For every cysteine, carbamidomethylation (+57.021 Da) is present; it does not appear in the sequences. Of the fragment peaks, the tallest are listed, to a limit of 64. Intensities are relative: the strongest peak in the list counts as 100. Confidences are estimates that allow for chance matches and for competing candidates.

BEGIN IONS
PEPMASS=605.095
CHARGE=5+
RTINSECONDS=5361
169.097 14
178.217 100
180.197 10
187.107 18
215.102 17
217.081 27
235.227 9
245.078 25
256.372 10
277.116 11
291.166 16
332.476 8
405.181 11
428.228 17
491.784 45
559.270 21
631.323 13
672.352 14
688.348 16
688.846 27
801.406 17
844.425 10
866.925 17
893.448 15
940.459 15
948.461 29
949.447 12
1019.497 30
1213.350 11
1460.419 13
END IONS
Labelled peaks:
187.107,a2
215.102,b2
217.081,internal DE-28
245.078,internal DE
291.166,y3
428.228,y4
559.270,y5
631.323,y10^2+
672.352,y6
688.348,y11^2+
801.406,y7
844.425,y21^3+
866.925,y14^2+
893.448,y22^3+
940.459,y15^2+
948.461,y8
1019.497,y9
Ranked matches: {"VDEFVTHNLSFDEINK[+114.0429]AFELMHSGK": "99%"}
Mods: a diglycine remnant of ubiquitin on K16
Explained intensity: 53%
Cleavages seen: 14 of 24
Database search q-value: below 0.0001
Precursor neutral mass: 3020.439 Da
Order not shown by the fragments: V1-D2, V5-S10, D12-I14, S23-K25

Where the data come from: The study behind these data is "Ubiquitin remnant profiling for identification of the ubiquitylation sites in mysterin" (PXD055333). Species: Homo sapiens. Recorded for this sample: strain: HEK293T; material: cells; genotype: mysterin RING finger mutant (H4014N) overexpression; extract: K-ε-GG ubiquitin remnant peptide enrichment. Cleaved with trypsin. Instrument = Orbitrap Fusion Lumos; fragmentation = HCD.